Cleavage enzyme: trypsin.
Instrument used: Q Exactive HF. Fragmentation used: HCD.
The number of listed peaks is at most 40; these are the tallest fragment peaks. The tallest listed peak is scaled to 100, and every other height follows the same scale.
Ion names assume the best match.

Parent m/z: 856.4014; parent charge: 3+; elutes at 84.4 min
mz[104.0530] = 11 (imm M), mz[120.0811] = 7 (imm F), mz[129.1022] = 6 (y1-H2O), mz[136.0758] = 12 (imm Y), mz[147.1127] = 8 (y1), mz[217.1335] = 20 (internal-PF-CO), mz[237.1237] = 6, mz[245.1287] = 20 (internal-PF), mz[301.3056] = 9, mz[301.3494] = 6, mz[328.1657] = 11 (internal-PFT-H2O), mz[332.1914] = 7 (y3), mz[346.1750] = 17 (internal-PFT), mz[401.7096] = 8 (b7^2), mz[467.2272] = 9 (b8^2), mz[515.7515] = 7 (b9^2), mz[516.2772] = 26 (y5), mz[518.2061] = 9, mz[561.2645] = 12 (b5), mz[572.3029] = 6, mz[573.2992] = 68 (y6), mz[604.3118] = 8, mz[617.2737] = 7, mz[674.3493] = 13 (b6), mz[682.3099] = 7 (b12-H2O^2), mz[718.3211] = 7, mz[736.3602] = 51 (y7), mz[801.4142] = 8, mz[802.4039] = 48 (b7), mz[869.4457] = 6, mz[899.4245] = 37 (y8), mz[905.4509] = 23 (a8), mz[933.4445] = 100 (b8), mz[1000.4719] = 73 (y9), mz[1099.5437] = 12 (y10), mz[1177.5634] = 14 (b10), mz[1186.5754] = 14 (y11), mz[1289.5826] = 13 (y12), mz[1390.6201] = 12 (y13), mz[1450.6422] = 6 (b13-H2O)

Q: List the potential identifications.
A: TTRSDIQMPFTCSVTYYGPSGQK (high)

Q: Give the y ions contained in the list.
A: y1, y3, y5, y6, y7, y8, y9, y10, y11, y12 and y13.

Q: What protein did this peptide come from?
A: CD166 antigen (Alcam, Q61490), residues 209 to 231.

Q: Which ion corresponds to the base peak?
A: m/z 933.4445 is due to b8, that is, the first 8 residues (TTRSDIQM), charge 1+.

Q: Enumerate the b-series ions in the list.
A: b5, b6, b7, b8, b9 and b10.